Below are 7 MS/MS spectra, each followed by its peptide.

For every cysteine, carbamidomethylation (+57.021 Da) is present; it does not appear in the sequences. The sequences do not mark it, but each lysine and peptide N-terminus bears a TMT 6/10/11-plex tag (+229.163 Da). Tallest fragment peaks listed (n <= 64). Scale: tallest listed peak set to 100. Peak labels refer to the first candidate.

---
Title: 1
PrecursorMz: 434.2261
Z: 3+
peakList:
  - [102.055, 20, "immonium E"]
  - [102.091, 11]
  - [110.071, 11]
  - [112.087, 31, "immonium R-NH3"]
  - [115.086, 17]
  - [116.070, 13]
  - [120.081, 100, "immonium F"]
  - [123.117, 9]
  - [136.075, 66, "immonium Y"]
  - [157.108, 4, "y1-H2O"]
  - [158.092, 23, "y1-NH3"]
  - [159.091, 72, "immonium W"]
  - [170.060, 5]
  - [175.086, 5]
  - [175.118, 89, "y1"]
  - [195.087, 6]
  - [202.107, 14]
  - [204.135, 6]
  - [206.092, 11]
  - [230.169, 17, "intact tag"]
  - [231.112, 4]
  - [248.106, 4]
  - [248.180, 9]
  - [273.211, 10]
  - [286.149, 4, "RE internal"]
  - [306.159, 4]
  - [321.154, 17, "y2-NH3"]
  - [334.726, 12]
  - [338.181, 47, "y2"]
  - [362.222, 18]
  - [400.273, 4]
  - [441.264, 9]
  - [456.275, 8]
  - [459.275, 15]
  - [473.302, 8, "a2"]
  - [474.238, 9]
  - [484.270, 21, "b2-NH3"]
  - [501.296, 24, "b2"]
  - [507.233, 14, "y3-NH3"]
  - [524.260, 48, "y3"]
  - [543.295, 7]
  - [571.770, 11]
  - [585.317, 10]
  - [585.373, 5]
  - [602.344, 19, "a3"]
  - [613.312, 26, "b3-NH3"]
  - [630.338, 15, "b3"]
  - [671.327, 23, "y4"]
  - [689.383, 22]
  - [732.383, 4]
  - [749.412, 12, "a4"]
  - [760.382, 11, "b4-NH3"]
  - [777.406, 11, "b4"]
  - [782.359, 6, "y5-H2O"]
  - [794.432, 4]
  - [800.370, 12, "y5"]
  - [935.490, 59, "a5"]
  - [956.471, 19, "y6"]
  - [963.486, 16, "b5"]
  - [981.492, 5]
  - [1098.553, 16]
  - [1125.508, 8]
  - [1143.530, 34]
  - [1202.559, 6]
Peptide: DREFWYR
Confidence: 0.99
Also possible: none found
PTMs: only the fixed ones
Molecular formula: C58[13C]4H86N15[15N]O15

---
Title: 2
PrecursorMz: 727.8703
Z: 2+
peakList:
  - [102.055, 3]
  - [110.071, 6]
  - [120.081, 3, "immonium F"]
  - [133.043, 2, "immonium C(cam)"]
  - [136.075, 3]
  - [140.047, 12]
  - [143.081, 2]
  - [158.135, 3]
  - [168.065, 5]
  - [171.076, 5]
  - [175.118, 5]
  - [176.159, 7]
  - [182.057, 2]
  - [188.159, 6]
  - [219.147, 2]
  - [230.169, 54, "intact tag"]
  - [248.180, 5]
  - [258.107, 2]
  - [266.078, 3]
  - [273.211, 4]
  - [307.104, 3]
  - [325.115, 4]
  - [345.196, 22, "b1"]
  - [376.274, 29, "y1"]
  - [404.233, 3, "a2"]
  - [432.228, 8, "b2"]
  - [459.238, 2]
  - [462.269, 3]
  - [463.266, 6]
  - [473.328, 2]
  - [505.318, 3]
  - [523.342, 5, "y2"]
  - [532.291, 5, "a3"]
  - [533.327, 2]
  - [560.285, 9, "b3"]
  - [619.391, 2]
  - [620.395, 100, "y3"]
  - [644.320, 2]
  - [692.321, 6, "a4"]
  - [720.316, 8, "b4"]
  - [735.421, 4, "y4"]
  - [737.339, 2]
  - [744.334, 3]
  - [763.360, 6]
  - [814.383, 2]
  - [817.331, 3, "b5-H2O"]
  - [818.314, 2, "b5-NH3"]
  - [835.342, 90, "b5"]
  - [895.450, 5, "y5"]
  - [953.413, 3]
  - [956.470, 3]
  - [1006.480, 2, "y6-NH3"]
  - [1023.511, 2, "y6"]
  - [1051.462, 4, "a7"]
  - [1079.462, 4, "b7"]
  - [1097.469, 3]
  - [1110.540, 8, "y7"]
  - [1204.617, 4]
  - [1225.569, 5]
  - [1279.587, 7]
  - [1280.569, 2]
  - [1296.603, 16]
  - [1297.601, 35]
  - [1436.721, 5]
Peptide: DSQCDPFK
Confidence: 0.99
Also possible: none found
PTMs: only the fixed ones
Molecular formula: C57[13C]8H101N13[15N]2O20S

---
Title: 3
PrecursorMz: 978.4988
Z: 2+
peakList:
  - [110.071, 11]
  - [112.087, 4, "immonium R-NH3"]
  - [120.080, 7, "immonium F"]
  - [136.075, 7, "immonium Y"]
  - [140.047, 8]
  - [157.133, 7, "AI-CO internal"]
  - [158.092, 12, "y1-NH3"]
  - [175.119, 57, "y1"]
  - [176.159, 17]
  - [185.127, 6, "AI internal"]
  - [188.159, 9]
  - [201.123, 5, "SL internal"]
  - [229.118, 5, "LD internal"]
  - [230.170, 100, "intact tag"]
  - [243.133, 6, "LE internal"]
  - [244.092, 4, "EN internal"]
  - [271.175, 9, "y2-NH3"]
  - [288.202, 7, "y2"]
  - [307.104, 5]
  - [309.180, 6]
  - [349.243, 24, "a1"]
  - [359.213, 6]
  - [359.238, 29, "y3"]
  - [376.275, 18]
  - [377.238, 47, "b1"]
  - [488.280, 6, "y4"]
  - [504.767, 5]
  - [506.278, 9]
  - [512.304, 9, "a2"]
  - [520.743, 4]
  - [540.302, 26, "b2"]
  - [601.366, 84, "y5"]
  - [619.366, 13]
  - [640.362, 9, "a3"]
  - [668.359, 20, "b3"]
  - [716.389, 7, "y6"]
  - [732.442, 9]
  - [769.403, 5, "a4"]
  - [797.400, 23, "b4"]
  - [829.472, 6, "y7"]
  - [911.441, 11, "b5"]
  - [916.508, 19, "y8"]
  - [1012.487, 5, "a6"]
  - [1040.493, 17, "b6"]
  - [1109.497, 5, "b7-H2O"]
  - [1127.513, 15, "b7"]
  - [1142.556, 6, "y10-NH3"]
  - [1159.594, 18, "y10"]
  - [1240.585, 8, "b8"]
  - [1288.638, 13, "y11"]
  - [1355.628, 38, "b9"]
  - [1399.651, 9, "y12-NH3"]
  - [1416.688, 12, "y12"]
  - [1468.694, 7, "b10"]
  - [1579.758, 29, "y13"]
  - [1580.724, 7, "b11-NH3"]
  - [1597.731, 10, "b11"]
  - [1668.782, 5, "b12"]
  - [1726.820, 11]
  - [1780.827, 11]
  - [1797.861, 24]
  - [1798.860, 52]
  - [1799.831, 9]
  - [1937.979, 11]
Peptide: FYQENESLDLEAIR
Confidence: 0.99
Also possible: none found
PTMs: only the fixed ones
Molecular formula: C84[13C]4H135N20[15N]O29

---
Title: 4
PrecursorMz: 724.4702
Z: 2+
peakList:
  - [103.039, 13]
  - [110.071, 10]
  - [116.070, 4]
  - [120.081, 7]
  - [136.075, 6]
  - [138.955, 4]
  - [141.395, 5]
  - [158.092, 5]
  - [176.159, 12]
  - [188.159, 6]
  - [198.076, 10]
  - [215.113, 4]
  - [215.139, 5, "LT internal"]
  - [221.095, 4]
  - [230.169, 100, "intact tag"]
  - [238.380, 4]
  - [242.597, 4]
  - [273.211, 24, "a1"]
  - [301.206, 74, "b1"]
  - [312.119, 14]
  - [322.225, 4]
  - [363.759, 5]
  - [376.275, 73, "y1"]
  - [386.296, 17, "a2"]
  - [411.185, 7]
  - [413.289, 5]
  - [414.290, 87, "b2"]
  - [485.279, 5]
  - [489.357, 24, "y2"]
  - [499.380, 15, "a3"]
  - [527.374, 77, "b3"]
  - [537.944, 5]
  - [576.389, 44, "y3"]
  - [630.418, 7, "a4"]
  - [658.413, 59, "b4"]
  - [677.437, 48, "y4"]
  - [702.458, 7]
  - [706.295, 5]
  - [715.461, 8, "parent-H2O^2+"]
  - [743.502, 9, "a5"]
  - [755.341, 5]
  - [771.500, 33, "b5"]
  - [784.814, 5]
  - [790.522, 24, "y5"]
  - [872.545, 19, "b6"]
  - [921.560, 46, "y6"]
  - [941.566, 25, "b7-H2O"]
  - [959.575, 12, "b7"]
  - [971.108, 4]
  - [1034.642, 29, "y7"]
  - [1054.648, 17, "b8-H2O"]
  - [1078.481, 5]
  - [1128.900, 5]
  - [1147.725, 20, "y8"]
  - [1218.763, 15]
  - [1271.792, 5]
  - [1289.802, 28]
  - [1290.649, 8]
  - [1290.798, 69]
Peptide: ALIMLTSIK
Confidence: 0.99
Also possible: none found
PTMs: only the fixed ones
Molecular formula: C61[13C]8H124N12[15N]2O16S

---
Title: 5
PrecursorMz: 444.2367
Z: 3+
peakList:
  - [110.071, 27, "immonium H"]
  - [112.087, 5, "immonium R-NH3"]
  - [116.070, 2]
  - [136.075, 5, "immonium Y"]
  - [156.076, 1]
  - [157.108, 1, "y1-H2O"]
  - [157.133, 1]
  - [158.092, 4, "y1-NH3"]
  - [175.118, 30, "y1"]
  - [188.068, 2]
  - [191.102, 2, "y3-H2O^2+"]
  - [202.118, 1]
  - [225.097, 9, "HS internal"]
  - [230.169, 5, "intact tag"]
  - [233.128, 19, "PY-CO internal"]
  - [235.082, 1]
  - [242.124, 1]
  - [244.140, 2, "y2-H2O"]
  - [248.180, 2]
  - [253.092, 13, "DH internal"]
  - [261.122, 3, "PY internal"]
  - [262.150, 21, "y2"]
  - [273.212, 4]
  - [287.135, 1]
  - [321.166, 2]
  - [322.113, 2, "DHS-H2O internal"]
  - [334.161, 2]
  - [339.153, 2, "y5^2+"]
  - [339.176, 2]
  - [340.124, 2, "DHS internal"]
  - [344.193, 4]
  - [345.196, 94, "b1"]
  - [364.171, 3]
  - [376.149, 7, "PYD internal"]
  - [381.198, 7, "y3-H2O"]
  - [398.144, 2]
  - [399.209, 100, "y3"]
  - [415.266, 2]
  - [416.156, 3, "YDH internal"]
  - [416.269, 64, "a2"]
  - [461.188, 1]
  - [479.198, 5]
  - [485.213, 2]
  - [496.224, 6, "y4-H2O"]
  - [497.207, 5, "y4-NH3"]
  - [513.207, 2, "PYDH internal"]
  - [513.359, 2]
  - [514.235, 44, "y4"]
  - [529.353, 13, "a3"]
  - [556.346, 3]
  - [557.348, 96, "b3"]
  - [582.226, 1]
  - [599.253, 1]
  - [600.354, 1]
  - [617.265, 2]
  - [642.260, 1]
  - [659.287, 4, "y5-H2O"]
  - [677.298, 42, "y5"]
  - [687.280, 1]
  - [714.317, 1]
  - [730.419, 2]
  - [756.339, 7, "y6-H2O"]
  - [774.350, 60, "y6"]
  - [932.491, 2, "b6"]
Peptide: DVLPYDHSR
Confidence: 0.99
Also possible: none found
PTMs: only the fixed ones
Molecular formula: C56[13C]4H92N15[15N]O18

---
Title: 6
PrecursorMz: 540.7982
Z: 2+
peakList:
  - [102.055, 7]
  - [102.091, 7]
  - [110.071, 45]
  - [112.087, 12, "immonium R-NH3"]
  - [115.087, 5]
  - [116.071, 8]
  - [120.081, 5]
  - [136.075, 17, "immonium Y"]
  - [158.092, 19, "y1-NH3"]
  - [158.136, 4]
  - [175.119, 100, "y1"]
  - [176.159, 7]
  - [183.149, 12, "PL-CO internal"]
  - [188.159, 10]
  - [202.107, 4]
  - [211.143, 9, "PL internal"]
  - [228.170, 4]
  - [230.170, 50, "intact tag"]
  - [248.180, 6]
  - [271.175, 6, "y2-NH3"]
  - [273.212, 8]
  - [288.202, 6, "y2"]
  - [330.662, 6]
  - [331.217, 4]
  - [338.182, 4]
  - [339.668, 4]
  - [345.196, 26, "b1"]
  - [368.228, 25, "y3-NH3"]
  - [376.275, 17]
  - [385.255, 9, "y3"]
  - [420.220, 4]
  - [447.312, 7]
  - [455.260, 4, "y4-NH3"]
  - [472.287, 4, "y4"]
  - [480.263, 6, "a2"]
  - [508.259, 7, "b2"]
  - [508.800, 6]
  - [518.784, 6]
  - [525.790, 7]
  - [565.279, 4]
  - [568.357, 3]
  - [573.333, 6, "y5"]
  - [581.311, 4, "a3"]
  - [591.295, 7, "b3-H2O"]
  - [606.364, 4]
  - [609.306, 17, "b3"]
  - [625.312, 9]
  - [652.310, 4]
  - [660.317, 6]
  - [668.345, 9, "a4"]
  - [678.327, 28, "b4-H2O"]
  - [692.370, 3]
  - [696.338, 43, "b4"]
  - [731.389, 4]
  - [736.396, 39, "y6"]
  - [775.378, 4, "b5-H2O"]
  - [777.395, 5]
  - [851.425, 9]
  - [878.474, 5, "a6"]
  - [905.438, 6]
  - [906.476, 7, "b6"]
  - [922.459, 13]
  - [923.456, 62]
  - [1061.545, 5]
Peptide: DYTSPLR
Confidence: 0.99
Also possible: none found
PTMs: only the fixed ones
Molecular formula: C45[13C]4H78N11[15N]O15

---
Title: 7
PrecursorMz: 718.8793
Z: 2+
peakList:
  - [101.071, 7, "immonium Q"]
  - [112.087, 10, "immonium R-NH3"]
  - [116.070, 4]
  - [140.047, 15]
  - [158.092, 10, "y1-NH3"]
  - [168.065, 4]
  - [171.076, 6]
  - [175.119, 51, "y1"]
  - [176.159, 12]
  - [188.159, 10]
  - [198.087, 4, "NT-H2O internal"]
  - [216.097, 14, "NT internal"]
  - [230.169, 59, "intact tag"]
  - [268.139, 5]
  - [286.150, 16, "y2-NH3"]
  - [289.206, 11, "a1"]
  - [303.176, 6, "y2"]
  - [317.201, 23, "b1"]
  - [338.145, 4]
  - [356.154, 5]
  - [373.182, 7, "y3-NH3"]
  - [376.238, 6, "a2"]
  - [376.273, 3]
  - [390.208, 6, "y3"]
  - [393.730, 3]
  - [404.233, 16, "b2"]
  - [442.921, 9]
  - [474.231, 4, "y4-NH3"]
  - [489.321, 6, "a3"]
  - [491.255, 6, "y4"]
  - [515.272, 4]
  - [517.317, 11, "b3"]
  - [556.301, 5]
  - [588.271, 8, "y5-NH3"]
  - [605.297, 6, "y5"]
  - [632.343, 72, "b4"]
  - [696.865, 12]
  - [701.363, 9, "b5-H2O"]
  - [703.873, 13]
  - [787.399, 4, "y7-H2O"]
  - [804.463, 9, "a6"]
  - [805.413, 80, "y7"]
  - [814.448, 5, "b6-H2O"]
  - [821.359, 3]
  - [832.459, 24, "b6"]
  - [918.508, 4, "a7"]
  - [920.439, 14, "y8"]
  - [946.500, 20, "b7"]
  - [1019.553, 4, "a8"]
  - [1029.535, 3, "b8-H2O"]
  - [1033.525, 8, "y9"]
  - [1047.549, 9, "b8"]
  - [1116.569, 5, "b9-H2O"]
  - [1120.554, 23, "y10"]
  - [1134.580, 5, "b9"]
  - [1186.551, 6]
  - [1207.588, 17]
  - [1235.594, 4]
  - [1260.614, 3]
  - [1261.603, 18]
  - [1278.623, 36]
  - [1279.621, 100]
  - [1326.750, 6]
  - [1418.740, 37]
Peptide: SSLDSINTSQR
Confidence: 0.99
Also possible: none found
PTMs: only the fixed ones
Molecular formula: C55[13C]4H102N17[15N]O23

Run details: Sample from Nematostella vectensis. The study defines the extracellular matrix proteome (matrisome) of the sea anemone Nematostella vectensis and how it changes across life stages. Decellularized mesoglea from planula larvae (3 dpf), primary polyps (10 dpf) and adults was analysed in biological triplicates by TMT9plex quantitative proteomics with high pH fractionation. Cleavage enzyme: trypsin. The data come from Q Exactive.